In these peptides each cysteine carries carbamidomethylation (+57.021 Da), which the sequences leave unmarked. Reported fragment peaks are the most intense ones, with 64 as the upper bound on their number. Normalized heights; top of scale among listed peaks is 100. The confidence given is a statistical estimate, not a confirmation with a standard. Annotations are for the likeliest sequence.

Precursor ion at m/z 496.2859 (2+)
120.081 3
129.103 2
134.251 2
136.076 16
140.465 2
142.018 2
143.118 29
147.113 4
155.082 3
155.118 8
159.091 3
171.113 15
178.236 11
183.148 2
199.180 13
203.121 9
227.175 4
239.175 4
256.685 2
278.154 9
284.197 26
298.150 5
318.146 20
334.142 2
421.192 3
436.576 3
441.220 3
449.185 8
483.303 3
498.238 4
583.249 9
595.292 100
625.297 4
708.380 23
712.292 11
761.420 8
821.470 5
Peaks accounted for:
ion	m/z
y(1)-H2O	129.103
imm Y	136.076
a(2)	143.118
y(1)	147.113
int PG	155.082
b(2)	171.113
int LL-CO	199.180
int LL	227.175
y(2)	278.154
b(3)	284.197
y(5)++	298.150
int PGY	318.146
y(3)	441.220
int PGYM	449.185
y(4)	498.238
y(5)	595.292
y(6)	708.380
y(7)	821.470
Peptide call: GLLIPGYMK
Confidence: 99%
Other contenders: none
Chemical formula: C47H78N10O11S
Explained intensity: 76%
Backbone bonds with an ion: 7 of 8
Order not shown by the fragments: G1-L2

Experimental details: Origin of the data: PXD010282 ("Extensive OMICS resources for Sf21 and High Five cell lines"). Organisms in this study: Spodoptera frugiperda and Trichoplusia ni. Experimental condition: strain: High Five; material: cells; extract: tryptic peptides, high pH reversed-phase prefractionated; method: MaxQuant Andromeda peak list, HCD FTMS. The sample was digested using trypsin. Peaks come from MaxQuant's processed lists, in which most multiply charged fragments are given as 1+.